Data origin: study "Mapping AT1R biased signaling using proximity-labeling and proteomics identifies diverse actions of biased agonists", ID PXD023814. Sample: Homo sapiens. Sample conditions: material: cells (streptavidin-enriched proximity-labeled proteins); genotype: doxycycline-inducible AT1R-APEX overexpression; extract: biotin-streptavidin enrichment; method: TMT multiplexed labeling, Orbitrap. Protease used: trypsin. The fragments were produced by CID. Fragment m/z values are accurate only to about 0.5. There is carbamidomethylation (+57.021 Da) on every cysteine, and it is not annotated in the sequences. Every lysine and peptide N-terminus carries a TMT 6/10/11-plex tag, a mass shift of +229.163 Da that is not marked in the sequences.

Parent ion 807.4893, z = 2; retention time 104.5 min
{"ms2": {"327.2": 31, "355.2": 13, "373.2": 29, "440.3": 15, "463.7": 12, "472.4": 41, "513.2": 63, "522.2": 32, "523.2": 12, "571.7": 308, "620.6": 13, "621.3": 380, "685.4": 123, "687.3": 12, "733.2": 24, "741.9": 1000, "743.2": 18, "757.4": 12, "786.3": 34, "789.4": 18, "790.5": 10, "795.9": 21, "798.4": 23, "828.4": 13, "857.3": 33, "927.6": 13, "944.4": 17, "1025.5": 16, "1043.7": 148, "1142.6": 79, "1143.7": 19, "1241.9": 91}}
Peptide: LNTEVASVVVQLL (high)
Modifications: only the fixed ones
Elemental formula: C70[13C]4H129N16[15N]O22
Precursor mass error: +2.3 ppm
Bond coverage: 5 of 12
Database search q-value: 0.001
Taxon: Homo sapiens
Stretches of unproven order: L1-V5, S7-V8, Q11-L13
Fragment annotation:
571.7 y5
1043.7 b8
1241.9 b10
1142.6 b9
472.4 y4
786.3 b5
857.3 b6
373.2 y3
798.4 precursor-18^2+
1143.7 b9 M+1